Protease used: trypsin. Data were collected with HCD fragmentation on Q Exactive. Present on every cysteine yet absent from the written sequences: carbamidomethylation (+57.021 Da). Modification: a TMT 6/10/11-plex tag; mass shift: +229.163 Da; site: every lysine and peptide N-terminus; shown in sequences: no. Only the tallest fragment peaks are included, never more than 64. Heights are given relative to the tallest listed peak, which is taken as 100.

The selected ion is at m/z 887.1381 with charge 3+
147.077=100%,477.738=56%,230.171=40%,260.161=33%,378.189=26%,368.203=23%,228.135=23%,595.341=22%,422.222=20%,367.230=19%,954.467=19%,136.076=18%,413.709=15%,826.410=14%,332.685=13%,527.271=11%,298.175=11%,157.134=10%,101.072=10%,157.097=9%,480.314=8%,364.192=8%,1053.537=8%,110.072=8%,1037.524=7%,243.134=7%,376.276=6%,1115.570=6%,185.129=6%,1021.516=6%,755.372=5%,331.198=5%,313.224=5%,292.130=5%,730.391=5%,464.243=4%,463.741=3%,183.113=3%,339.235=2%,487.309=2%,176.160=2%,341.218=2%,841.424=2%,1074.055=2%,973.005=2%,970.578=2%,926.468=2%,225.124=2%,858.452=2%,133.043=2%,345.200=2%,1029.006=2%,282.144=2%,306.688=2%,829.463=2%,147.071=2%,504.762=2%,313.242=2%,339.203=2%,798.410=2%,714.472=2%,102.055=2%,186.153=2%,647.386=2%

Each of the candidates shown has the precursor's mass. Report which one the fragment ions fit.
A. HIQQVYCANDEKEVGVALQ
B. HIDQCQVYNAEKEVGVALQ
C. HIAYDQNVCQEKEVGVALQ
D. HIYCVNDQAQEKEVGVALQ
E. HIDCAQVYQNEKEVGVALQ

Answer: E

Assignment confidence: 99%
Fragment annotation: 101.072 imm(Q), 102.055 imm(E), 110.072 imm(H), 133.043 imm(C(cam)), 136.076 imm(Y), 147.077 y1, 157.097 internal VG, 157.134 internal AL-CO, 185.129 internal AL, 228.135 internal QV, 230.171 tag ion, 243.134 y2-NH3, 260.161 y2, 292.130 internal YQ, 298.175 b3++, 331.198 y3, 339.235 a1, 341.218 internal GVAL, 367.230 b1, 378.189 b4++, 413.709 b5++, 477.738 b6++, 480.314 b2, 487.309 internal EK, 527.271 b7++, 595.341 b3, 730.391 internal NEKE, 755.372 b4, 798.410 a5, 826.410 b5, 926.468 a6, 954.467 b6, 973.005 b12++, 1029.006 b13-NH3++, 1037.524 b13++, 1053.537 b7, 1115.570 b15++